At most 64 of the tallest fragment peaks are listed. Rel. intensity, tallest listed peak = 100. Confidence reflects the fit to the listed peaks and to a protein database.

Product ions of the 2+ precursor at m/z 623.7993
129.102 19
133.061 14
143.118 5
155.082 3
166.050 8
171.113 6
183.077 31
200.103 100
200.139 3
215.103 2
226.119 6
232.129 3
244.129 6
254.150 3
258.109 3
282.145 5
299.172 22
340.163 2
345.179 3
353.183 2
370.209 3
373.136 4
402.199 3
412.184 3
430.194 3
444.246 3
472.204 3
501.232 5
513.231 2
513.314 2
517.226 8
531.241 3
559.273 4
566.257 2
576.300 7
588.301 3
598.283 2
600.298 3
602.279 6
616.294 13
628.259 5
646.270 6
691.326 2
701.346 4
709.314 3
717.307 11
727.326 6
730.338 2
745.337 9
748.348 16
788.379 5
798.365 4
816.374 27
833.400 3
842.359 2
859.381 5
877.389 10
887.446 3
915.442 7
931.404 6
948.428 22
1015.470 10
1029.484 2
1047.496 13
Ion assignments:
y1 +N: 133.061
y2 +V: 232.129
y5 +KTD: 576.300
y6 +D: 691.326
y7 +G: 748.348
y8 +E: 877.389
y9 +A: 948.428
y10 +V: 1047.496
b2 +AQ: 200.103
b3 +V: 299.172
b4 +A: 370.209
b10: 1015.470
y2-NH3: 215.103
y4-H2O: 430.194
y5-NH3: 559.273
y7-H2O: 730.338
y8-H2O: 859.381
y9-NH3: 931.404
y10-H2O: 1029.484
b2-NH3: 183.077
b3-NH3: 282.145
b4-NH3: 353.183
VA-CO internal: 143.118
VA internal: 171.113
DK internal: 244.129
AEG internal: 258.109
DKT internal: 345.179
AEGD internal: 373.136
GDKT internal: 402.199
KTDV internal: 444.246
ID: AQVAEGDKTDVN [confident]
Formula: C50H83N15O22; Explained intensity: 62%; Backbone bonds with an ion: 8 of 11; Protein match: Aldehyde dehydrogenase domain-containing protein (alh-1, Q20780); Location: 59-70; Species: Caenorhabditis elegans; Peptide ends: one end was not made by the enzyme; Order taken from the database: A1-Q2, K8-D10

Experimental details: Organism of origin: Caenorhabditis elegans. Proteins were digested with chymotrypsin.